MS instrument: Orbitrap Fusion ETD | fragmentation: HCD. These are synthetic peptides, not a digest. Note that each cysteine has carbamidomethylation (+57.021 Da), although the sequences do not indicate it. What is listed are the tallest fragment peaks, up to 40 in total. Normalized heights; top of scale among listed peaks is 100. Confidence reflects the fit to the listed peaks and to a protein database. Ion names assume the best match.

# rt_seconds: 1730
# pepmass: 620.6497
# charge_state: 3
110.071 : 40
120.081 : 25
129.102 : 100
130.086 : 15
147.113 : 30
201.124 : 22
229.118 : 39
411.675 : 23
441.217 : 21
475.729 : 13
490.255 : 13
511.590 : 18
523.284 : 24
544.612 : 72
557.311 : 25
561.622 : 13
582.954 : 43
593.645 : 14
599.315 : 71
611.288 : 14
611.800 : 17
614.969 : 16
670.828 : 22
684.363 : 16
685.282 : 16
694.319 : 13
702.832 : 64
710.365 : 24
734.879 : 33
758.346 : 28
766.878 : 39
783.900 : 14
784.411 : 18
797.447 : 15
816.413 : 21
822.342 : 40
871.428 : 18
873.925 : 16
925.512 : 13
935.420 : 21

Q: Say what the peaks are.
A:
| m/z | ion |
|---|---|
| 110.071 | imm. H |
| 120.081 | imm. F |
| 129.102 | y1-H2O |
| 130.086 | y1-NH3 |
| 147.113 | y1 |
| 201.124 | a2 |
| 229.118 | b2 |
| 411.675 | y6^2+ |
| 441.217 | y3 |
| 511.590 | y12^3+ |
| 544.612 | y13^3+ |
| 582.954 | y14^3+ |
| 599.315 | p-CH4SO^3+ |
| 614.969 | p-NH3^3+ |
| 670.828 | y11-CH4SO^2+ |
| 684.363 | b6 |
| 685.282 | y5 |
| 694.319 | y11-NH3^2+ |
| 702.832 | y11^2+ |
| 710.365 | b12^2+ |
| 734.879 | y12-CH4SO^2+ |
| 758.346 | y6-CH4SO |
| 766.878 | y12^2+ |
| 783.900 | b13^2+ |
| 784.411 | y13-CH4SO^2+ |
| 797.447 | b7 |
| 816.413 | y13^2+ |
| 822.342 | y6 |
| 871.428 | y7-CH4SO |
| 873.925 | y14^2+ |
| 925.512 | b8 |
| 935.420 | y7 |

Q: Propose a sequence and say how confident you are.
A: IDVKNNLQIHEDFM(+15.99)K (firm)